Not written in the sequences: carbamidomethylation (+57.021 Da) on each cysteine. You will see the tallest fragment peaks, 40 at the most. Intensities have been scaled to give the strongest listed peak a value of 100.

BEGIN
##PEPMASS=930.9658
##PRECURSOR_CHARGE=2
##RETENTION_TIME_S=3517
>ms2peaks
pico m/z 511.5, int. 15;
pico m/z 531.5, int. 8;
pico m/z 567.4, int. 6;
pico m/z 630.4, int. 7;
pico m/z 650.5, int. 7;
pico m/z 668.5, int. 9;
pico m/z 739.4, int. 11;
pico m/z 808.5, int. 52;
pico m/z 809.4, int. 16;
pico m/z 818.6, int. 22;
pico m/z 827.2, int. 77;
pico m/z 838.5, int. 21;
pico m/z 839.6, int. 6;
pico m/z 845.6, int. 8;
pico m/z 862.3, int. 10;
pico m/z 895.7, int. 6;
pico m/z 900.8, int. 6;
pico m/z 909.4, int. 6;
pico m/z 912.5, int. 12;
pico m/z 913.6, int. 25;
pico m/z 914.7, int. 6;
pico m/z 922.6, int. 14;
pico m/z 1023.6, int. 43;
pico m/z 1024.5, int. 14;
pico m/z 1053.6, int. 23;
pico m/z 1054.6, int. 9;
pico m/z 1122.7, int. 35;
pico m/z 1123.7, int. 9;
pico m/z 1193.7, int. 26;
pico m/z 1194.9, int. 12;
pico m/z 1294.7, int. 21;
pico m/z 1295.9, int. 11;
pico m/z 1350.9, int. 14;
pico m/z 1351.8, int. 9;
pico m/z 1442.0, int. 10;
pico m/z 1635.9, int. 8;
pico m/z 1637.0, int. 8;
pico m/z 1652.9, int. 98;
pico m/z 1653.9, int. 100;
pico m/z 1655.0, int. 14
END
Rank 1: HAPNFTAVTNPTVNSYK [confident]
PTMs: none
Chemical formula: C83H125N23O26
Theoretical neutral mass: 1859.9166 Da
Precursor error: +0.2 ppm
Intensity explained: 81%
Cleavages seen: 8 of 16
Protein: Glutamine synthetase (HNR31_003263, A0A7W0C079)
Residues: 281-297
Species: Thermaerobacillus caldiproteolyticus
Measured neutral mass: 1859.917 Da
Stretches of unproven order: H1-A2, P3-N4, T9-N10, P11-V13, N14-K17
Fragment ions:
ion	m/z
y4	511.5
y7	808.5
y9	1023.6
y10	1122.7
y11	1193.7
y12	1294.7
y13	1442.0
y15	1652.9
y15 2+	827.2
b5	567.4
b6	668.5
b7	739.4
b8	838.5
b10	1053.6
b13	1350.9
y15-NH3	1635.9
b6-H2O	650.5
y7 13C	809.4
b8 13C	839.6
y9 13C	1024.5
b10 13C	1054.6
y10 13C	1123.7
y11 13C	1194.9
b13 13C	1351.8
y15-NH3 13C	1637.0
y15 13C	1653.9

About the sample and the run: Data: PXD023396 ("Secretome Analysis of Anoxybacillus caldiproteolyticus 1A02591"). Taxonomy: Thermaerobacillus caldiproteolyticus. Sample details: strain: 1A02591; material: culture supernatant (secretome); medium: casein medium (0.3% casein, 0.2% yeast extract, artificial seawater, pH 7.5); time: 12 h growth at 55°C; extract: TCA/acetone precipitated proteins, trypsin digest; genome: JAEILW000000000. Protease: trypsin. The spectra come from LTQ Orbitrap Elite, and fragmentation was by CID. Expect fragment mass errors of up to 0.5 m/z.